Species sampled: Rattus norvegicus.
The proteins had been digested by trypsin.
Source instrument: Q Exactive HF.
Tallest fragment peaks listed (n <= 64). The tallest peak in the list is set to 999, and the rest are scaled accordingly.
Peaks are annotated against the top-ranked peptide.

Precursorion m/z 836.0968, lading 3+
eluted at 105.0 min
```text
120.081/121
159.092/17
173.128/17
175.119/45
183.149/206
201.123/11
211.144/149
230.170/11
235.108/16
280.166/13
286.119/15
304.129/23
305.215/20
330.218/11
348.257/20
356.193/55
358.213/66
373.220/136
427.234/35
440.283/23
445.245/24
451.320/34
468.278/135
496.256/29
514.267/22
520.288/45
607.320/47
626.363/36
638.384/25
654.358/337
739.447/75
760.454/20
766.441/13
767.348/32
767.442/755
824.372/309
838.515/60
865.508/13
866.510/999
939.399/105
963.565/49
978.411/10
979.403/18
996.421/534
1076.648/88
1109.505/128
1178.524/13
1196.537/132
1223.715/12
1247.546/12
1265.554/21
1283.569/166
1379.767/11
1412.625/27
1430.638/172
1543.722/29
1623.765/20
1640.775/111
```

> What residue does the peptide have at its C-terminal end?
The residue is arginine (R).

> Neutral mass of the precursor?
It comes to 2505.269 Da, via (m/z − 1.00728) × 3.

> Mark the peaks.
y_1 +R 175.119, y_3 +PT 373.220, y_4 +F 520.288, y_5 +S 607.320, y_6 +C[+57.0215] 767.348, y_7 +G 824.372, y_8 +D 939.399, y_9 +G 996.421, y_10 +L 1109.505, y_11 +S 1196.537, y_12 +S 1283.569, y_13 +F 1430.638, y_14 +I 1543.722, y_15 +P 1640.775, b_1 +[+304.2071]-Y 468.278, b_2 +W 654.358, b_3 +L 767.442, b_4 +V 866.510, b_5 +P 963.565, b_6 +I 1076.648, b_7 +F 1223.715, y_3-NH3 356.193, y_9-H2O 978.411, y_9-NH3 979.403, y_11-H2O 1178.524, y_12-H2O 1265.554, y_13-H2O 1412.625, b_9-H2O 1379.767, a_1 440.283, a_2 626.363, a_3 739.447, a_4 838.515, internal SL-CO 173.128, internal PI-CO 183.149, internal SL 201.123, internal PI 211.144, internal FS 235.108, internal PIF 358.213, internal PIFS 445.245, immonium F 120.081, immonium W 159.092, cleaved tag 305.215

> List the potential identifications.
#1 [+304.2071]-YWLVPIFSSLGDGC[+57.0215]SFPTR (near certain, 99%)

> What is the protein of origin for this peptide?
Palmitoyltransferase (Zdhhc20, E9PT74), residues 356 to 374; the same sequence is also encoded elsewhere (other genes: 1).

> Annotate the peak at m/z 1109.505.
m/z 1109.505 corresponds to y_10, i.e. the last 10 residues (LGDGCSFPTR), charge 1+.

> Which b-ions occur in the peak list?
b1, b2, b3, b4, b5, b6 and b7.

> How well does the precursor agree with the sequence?
The error is -0.1 ppm, given a calculated m/z of 836.0968.